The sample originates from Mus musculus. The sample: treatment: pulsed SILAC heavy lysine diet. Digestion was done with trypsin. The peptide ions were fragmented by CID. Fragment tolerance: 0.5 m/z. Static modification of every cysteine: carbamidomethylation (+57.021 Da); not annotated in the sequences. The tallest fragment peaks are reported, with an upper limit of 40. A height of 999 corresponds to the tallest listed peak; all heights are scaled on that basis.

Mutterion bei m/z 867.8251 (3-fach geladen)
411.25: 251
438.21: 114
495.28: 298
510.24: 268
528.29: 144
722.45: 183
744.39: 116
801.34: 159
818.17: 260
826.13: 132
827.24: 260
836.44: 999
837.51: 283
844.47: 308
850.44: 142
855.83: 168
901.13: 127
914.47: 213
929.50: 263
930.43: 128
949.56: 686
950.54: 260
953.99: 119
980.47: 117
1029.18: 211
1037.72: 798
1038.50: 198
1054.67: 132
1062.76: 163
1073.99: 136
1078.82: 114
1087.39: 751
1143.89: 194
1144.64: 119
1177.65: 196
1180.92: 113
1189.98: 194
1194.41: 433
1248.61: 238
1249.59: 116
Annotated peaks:
* 411.25 = b4-H2O
* 438.21 = y4
* 495.28 = y5
* 510.24 = b5-H2O
* 528.29 = b5
* 722.45 = y7
* 744.39 = b7
* 801.34 = b8
* 827.24 = b16 2+
* 836.44 = y8
* 837.51 = y8 isotope
* 844.47 = y16 2+
* 901.13 = y17 2+
* 914.47 = b9
* 929.50 = y18 2+
* 949.56 = y9
* 950.54 = y9 isotope
* 980.47 = y19 2+
* 1037.72 = y20 2+
* 1062.76 = y10
* 1087.39 = y21 2+
* 1143.89 = y22 2+
* 1177.65 = y11
* 1189.98 = b23 2+
* 1194.41 = y23 2+
* 1248.61 = y12
* 1249.59 = y12 isotope
Possible sequences:
1. TLTLVDTGIGM(+15.99)TK(+6.02)ADLINNLGTIAK(+6.02): fair, 80%
2. TLTIVDTGIGM(+15.99)TK(+6.02)ADLINNLGTIAK(+6.02): speculative, 20%
Measured neutral mass: 2600.453 Da